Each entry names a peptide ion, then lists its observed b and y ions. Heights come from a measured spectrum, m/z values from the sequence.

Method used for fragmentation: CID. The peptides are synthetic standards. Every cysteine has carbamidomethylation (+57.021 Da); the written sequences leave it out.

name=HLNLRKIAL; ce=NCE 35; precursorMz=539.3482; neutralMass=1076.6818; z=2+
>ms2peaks
203.139=20 y2+
222.663=150 y4++
251.150=350 b2+
317.693=10 b5++
365.193=30 b3+
381.740=120 b6++
414.277=20 y7++
438.282=430 b7++
444.318=40 y4+
470.819=210 y8++
473.801=999 b8++
478.277=30 b4+
600.419=40 y5+
634.378=40 b5+
713.503=110 y6+
762.473=70 b6+
827.546=639 y7+
875.557=30 b7+
940.630=140 y8+
946.594=30 b8+

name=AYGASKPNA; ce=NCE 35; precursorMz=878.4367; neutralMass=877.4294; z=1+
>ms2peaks
292.129=210 b3+
301.151=80 y3+
363.166=230 b4+
429.246=160 y4+
450.198=759 b5+
516.278=170 y5+
578.293=999 b6+
587.315=70 y6+
644.336=280 y7+
675.346=120 b7+
789.389=360 b8+
807.400=140 y8+

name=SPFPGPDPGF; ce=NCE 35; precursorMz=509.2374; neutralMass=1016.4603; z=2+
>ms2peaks
166.086=210 y1+
185.092=30 b2+
223.108=30 y2+
320.160=929 y3+
332.160=210 b3+
429.213=40 b4+
435.187=220 y4+
486.235=280 b5+
532.240=50 y5+
583.287=20 b6+
589.262=60 y6+
686.314=320 y7+
698.314=999 b7+
795.367=40 b8+
833.383=30 y8+
852.389=370 b9+

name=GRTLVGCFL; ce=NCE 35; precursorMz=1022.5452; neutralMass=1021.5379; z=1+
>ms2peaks
315.178=23 b3+
428.262=46 b4+
439.201=46 y3+
527.330=70 b5+
584.352=70 b6+
595.291=46 y5+
708.375=46 y6+
744.382=116 b7+
809.423=23 y7+
891.451=999 b8+
965.524=46 y8+

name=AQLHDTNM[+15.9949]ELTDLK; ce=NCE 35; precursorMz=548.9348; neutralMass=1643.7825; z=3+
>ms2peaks
200.103=130 b2+
225.627=10 b4++
260.197=789 y2+
295.181=20 y5++
313.187=30 b3+
359.703=30 y6++
375.224=120 y3+
390.685=90 b7++
433.220=500 y7++
450.246=70 b4+
464.203=390 b8++
476.271=739 y4+
490.242=90 y8++
528.724=519 b9++
540.766=90 y9++
565.273=80 b5+
585.266=450 b10++
589.356=869 y5+
598.279=40 y10++
635.790=150 b11++
666.321=180 b6+
693.304=999 b12++
718.398=739 y6+
723.351=919 y12++
749.846=50 b13++
780.363=290 b7+
787.380=30 y13++
865.434=130 y7+
927.399=50 b8+
1056.442=70 b9+
1195.551=10 y10+

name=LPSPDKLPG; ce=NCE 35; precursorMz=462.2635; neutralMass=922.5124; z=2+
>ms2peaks
173.092=440 y2+
211.144=160 b2+
286.176=50 y3+
298.176=130 b3+
313.679=100 y6++
357.195=330 y7++
376.221=20 b7++
395.229=10 b4+
405.721=999 y8++
414.271=50 y4+
424.747=180 b8++
510.256=20 b5+
529.298=50 y5+
626.351=330 y6+
638.351=110 b6+
713.383=340 y7+
751.435=380 b7+
810.436=40 y8+

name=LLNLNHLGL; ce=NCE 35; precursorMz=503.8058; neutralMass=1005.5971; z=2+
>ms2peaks
189.123=80 y2+
227.175=270 b2+
302.207=30 y3+
341.218=110 b3+
353.206=10 b6++
390.722=60 y7++
409.748=50 b7++
438.259=290 b8++
439.266=80 y4+
447.264=120 y8++
454.302=100 b4+
553.309=230 y5+
568.345=20 b5+
666.393=160 y6+
705.404=80 b6+
780.436=999 y7+
818.488=130 b7+
875.510=330 b8+
893.520=50 y8+

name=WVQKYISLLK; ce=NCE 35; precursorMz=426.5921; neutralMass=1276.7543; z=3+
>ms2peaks
130.602=40 y2++
147.113=50 y1+
187.144=20 y3++
230.660=60 y4++
260.197=70 y2+
271.658=10 b4++
286.155=170 b2+
287.202=80 y5++
353.190=80 b5++
368.734=160 y6++
373.281=100 y3+
409.732=170 b6++
414.214=40 b3+
432.781=10 y7++
453.248=40 b7++
460.313=999 y4+
496.811=689 y8++
509.790=30 b8++
542.309=50 b4+
546.345=679 y9++
566.332=60 b9++
573.397=270 y5+
705.372=170 b5+
736.460=60 y6+
818.456=20 b6+